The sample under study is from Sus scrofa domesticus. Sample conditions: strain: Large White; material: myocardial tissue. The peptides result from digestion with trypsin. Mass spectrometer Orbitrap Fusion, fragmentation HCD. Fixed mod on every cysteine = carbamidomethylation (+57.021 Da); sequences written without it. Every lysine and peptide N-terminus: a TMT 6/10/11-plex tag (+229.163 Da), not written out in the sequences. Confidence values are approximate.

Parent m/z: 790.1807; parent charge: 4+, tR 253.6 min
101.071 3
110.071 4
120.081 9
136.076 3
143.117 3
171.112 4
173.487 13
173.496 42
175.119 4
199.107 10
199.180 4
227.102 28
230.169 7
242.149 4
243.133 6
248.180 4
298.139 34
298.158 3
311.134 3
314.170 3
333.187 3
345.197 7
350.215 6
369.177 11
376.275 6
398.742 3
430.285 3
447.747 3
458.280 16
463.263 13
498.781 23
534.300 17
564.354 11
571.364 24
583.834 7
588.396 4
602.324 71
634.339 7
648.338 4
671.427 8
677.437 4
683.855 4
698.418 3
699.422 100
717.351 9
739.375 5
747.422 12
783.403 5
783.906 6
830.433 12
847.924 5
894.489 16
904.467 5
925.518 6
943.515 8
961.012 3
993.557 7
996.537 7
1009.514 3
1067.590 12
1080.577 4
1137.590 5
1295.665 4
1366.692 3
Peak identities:
175.119 y1
333.187 y3
602.324 y6
717.351 y7
830.433 y8
943.515 y9
1080.577 y10
1137.590 y11
1295.665 y13
648.338 y13^2
1366.692 y14
683.855 y14^2
783.403 y16^2
847.924 y17^2
904.467 y18^2
961.012 y19^2
345.197 b1
458.280 b2
571.364 b3
699.422 b4
925.518 b6
1067.590 b8
739.375 y15-NH3^2
430.285 a2
671.427 a4
143.117 internal-AV-CO
171.112 internal-AV
199.107 internal-PE-CO
227.102 internal-PE
242.149 internal-LQ
243.133 internal-LE
298.139 internal-PEA
314.170 internal-LEA
369.177 internal-PEAA
101.071 Imm-Q
110.071 Imm-H
230.169 cleaved tag
783.906 y16^2+i
ID: DLLQPEAAVALLEAQAGTGHIIDPATSAR
Probability correct: 99%
Not ruled out: none close
Chemical formula: C135[13C]4H230N37[15N]O45
Calculated monoisotopic mass: 3156.6982 Da
Mass error: -1.4 ppm
Share of listed intensity explained: 66%
Cleavages seen: 20 of 28
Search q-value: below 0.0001
Observed mass: 3156.694 Da
Order taken from the database: P5-E6, V9-A10, A14-Q15, G17-T18, P24-T26, S27-A28